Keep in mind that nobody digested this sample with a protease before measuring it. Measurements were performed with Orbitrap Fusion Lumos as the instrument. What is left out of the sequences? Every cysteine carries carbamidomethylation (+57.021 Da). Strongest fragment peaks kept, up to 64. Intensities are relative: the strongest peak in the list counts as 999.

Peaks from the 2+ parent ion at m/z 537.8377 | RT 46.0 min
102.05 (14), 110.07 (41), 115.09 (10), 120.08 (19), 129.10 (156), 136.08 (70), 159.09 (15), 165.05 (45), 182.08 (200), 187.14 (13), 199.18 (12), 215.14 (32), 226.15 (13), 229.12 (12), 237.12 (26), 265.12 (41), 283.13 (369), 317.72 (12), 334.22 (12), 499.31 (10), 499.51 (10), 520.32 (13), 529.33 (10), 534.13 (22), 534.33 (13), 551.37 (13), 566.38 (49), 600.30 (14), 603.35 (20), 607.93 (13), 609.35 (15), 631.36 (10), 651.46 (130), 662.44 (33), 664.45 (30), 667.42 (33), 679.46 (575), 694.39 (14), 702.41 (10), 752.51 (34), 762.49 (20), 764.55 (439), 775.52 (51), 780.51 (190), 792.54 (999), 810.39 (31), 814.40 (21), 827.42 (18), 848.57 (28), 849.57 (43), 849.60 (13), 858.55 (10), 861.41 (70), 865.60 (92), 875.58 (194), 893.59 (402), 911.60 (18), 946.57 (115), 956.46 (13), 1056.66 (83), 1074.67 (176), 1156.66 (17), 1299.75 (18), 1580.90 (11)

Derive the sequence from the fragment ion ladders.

The precursor, m/z 537.8377 with charge state 2+, has neutral mass 1073.661 Da.

In the y series, reading runs from the C-terminus and begins at water plus a proton (19.018):
y1 182.08: +163.06 = Y
y2 283.13: +101.05 = T
y ion 946.57: +663.44 = an unassigned stretch
Interval from the last y ion to the full peptide (MH+): 128.10 = K

b series from the N-terminal end, starting value H+ (1.007):
b2 226.15: +225.14 = a gap consistent with K + P
b ion 566.38: +340.23 = an unassigned stretch
b ion 679.46: +113.08 = L/I
b ion 792.54: +113.08 = L/I
b ion 893.59: +101.05 = T
End of the b ladder to MH+ - H2O: 163.07 = Y

The complement of y 946.57 lies 97.04 from b 226.15: P

From these steps alone: KP<gap 340.23>LLTY. Each L may be isoleucine.

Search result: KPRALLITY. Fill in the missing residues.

- RAL: calculated 340.222, observed 340.23
The whole peptide comes to 1073.660 Da, against 1073.661 measured.

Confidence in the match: 99%
Peak assignments:
  136.08 Y immonium
  182.08 y1
  187.14 IT-CO internal
  215.14 IT internal
  226.15 b2
  265.12 y2-H2O
  283.13 y2
  551.37 PRALL internal
  566.38 b5
  651.46 a6
  662.44 b6-NH3
  664.45 PRALLI internal
  679.46 b6
  764.55 a7
  775.52 b7-NH3
  792.54 b7
  865.60 a8
  875.58 b8-H2O
  893.59 b8
  946.57 y8
  1074.67 precursor